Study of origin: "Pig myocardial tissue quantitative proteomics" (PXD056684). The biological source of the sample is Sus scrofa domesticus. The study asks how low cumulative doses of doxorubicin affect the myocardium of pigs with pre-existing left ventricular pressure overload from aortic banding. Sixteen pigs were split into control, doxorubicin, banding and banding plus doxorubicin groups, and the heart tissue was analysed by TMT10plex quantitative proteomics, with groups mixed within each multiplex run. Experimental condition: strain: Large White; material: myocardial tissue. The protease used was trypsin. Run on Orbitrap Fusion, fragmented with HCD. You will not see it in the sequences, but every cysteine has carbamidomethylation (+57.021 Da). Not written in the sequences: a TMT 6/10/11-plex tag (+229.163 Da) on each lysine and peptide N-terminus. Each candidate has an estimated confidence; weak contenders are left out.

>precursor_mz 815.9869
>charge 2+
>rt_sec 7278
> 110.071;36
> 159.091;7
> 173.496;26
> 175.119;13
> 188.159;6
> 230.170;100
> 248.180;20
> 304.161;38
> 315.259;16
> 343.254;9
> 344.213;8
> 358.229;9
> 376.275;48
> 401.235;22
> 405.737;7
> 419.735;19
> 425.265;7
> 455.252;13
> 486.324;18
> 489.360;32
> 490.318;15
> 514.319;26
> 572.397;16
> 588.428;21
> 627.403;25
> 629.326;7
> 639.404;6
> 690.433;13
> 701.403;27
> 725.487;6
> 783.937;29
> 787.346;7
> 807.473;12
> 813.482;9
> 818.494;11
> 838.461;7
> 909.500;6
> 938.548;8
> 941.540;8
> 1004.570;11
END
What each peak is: {"376.28": "y1", "490.32": "y2", "690.43": "y4", "818.49": "y5", "1004.57": "y6", "344.21": "b1", "401.24": "b2", "514.32": "b3", "627.40": "b4", "813.48": "b5", "941.54": "b6", "486.32": "a3", "807.47": "prec-NH3^2", "159.09": "imm(W)", "230.17": "whole tag"}
Leading candidate: NGILWQTVNK (0.99)
Mass error: -1.0 ppm; Matched intensity: 46%; Order not shown by the fragments: T7-V8